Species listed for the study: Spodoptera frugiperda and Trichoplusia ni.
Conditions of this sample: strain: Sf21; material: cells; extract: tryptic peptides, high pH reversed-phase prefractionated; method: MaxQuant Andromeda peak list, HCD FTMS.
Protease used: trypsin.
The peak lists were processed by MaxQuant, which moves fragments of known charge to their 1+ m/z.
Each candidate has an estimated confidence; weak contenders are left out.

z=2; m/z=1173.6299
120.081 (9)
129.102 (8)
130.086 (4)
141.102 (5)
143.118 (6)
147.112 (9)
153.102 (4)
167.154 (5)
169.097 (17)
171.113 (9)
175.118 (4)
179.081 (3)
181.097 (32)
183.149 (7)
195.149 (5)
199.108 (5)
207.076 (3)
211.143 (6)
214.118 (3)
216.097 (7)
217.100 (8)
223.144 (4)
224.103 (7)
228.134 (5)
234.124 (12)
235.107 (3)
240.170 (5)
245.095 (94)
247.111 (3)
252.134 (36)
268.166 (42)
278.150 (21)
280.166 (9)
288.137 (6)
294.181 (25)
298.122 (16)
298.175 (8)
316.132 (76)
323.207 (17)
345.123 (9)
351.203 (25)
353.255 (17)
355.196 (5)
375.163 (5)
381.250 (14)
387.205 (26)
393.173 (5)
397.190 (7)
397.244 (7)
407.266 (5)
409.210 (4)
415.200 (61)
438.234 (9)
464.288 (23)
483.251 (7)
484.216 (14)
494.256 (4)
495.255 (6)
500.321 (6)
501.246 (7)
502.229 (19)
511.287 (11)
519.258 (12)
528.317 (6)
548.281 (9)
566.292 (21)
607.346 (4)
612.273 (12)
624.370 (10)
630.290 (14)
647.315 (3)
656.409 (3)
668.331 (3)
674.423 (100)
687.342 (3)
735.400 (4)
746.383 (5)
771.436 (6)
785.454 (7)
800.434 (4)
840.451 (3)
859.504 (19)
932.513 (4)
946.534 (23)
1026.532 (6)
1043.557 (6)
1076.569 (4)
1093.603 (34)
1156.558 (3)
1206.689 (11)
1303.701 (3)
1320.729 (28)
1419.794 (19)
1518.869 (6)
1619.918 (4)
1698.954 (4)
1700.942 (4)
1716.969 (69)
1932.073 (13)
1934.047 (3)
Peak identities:
m/z 147.112: y1 +K
m/z 294.181: y2 +F
m/z 407.266: y3 +I
m/z 464.288: y4 +G
m/z 674.423: y6 +PL
m/z 859.504: y8 +GQ
m/z 946.534: y9 +S
m/z 1093.603: y10 +F
m/z 1206.689: y11 +I
m/z 1320.729: y12 +N
m/z 1419.794: y13 +V
m/z 1518.869: y14 +V
m/z 1619.918: y15 +T
m/z 1716.969: y16 +P
m/z 1932.073: y18 +SQ
m/z 245.095: b2 +M[Oxidation]P
m/z 316.132: b3 +A
m/z 415.200: b4 +V
m/z 502.229: b5 +S
m/z 630.290: b6 +Q
m/z 1026.532: b10
m/z 129.102: y1-H2O
m/z 130.086: y1-NH3
m/z 785.454: y7-NH3
m/z 1076.569: y10-NH3
m/z 1303.701: y12-NH3
m/z 1698.954: y16-H2O
m/z 181.097: b2-CH4SO
m/z 252.134: b3-CH4SO
m/z 298.122: b3-H2O
m/z 351.203: b4-CH4SO
m/z 397.190: b4-H2O
m/z 438.234: b5-CH4SO
m/z 566.292: b6-CH4SO
m/z 217.100: a2
m/z 288.137: a3
m/z 387.205: a4
m/z 141.102: internal PA-CO
m/z 143.118: internal AV-CO
m/z 169.097: internal PA
m/z 171.113: internal AV
m/z 183.149: internal PL-CO
m/z 199.108: internal PT
m/z 211.143: internal PL
m/z 214.118: internal VN
m/z 216.097: internal SQ
m/z 228.134: internal NI
m/z 235.107: internal FS
m/z 268.166: internal PAV
m/z 280.166: internal PTV-H2O
m/z 298.175: internal PTV
m/z 355.196: internal PAVS
m/z 381.250: internal PLGI
m/z 397.244: internal PTVV
m/z 511.287: internal PTVVN
m/z 528.317: internal PLGIF
m/z 624.370: internal PTVVNI
m/z 120.081: imm(F)
Plausible peptides:
1) M[Oxidation]PAVSQPTVVNIFSGQPLGIFK: confident
Mods: oxidation on M1
Molecular formula: C108H172N26O30S
Theoretical neutral mass: 2345.2453 Da
Explained intensity: 80%
Bond coverage: 18 of 21
From protein: Small ribosomal subunit protein mS31 (LOC118278023, A0A9R0DHD5)
Protein positions: 197-218
Residues the ladder does not order: M1-P2, G15-Q16, P17-L18